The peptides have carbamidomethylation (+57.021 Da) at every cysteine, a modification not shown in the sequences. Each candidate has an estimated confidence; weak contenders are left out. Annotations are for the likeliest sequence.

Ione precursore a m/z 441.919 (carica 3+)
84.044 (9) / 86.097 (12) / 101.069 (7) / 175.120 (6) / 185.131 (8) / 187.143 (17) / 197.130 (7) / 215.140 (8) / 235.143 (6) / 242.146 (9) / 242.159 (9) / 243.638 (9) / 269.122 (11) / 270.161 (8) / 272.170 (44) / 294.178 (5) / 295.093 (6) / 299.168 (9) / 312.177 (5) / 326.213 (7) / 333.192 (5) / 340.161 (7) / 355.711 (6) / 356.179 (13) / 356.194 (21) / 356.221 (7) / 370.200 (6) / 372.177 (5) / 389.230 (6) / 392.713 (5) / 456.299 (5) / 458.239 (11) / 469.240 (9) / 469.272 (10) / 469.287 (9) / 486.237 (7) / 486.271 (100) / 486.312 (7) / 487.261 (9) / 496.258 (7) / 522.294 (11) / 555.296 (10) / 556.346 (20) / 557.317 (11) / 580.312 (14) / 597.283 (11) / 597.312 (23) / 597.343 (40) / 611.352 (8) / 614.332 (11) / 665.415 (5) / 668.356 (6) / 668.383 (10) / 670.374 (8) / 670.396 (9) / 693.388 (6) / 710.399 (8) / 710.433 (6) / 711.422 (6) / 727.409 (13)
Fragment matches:
486.271: y5
243.638: y5++
614.332: y6 +Q
727.409: y7 +L
242.146: b2 +LQ
356.194: b3 +N
469.272: b4 +L
597.343: b5 +Q
710.433: b6 +L
469.240: y5-NH3
710.399: y7-NH3
597.312: y11-NH3++
580.312: b5-NH3
693.388: b6-NH3
340.161: int. PGNA
84.044: Q-NH3 immonium
86.097: L/I immonium
Proposed peptides:
- LQNLQLQPGNAK [0.99]
Molecular formula: C57H98N18O18
Observed mass: 1322.735 Da
Order not shown by the fragments: L1-Q2, P8-K12

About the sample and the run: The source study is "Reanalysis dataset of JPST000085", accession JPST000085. The sample material stems from Homo sapiens. Experimental condition: strain: 585A1 induced pluripotent stem cell line; material: cells. The enzyme used for digestion was trypsin. The spectra were recorded on TripleTOF 5600.